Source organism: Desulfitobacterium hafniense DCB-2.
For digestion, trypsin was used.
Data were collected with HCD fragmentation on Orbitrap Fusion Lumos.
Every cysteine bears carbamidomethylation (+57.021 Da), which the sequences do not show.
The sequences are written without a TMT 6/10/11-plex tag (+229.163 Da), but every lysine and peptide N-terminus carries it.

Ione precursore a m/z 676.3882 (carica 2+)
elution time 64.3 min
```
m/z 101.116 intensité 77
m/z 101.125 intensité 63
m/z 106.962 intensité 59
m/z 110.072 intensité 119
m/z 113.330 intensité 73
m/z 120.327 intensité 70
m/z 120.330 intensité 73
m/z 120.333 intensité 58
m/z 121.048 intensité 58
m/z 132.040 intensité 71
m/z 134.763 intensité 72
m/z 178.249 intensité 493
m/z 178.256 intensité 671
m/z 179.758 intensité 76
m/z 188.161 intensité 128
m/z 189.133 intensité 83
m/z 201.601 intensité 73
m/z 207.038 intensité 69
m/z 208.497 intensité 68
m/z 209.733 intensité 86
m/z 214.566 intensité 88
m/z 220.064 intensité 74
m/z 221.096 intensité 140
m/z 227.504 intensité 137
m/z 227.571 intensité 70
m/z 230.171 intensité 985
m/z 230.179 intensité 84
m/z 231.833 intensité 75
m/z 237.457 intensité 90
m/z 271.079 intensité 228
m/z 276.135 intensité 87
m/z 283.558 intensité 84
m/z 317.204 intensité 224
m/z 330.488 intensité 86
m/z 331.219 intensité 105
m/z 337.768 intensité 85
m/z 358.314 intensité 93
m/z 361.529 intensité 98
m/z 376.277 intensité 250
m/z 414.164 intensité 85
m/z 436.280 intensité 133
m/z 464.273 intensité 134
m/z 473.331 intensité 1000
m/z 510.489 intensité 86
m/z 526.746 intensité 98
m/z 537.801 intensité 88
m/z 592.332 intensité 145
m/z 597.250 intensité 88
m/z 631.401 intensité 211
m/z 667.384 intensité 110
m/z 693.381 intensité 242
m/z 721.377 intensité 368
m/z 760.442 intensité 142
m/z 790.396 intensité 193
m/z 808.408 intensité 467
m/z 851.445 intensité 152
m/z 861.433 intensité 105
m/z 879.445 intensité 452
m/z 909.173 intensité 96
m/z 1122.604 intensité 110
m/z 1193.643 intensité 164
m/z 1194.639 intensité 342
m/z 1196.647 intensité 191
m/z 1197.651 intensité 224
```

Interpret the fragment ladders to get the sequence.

The precursor sits at m/z 676.3882 with charge 2+, so the neutral mass is 1350.762 Da.

For the y series, read from the C-terminus and start from water plus a proton (19.018):
y1 376.277: +357.259 = K(+229.16)
y2 473.331: +97.054 = P
y4 631.401: +158.070 = tentatively A + S, or G + T, order unknown
y5 760.442: +129.041 = E
From: last y ion; to: whole peptide (MH+); difference: 591.33 = residues not identified by this step

Reading from the N-terminal end, the b series starts at a proton (1.007):
b1 317.204: +316.197 = S with the terminal +229.16
b2 464.273: +147.069 = F
b3 592.332: +128.059 = Q
b4 721.377: +129.045 = E
b5 808.408: +87.031 = S
b6 879.445: +71.037 = A
What remains between the final b ion and the whole peptide (MH+, less water)? 454.31 = tentatively K(+229.16) + P, order unknown

The spectrum matches SFQESAPK, whose calculated mass is 1350.755 Da.

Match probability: 0.99
Assigned peaks:
230.171 → tag ion
317.204 → b1
376.277 → y1
436.280 → a2
464.273 → b2
473.331 → y2
592.332 → b3
631.401 → y4
667.384 → precursor-H2O++
693.381 → a4
721.377 → b4
760.442 → y5
790.396 → b5-H2O
808.408 → b5
851.445 → a6
861.433 → b6-H2O
879.445 → b6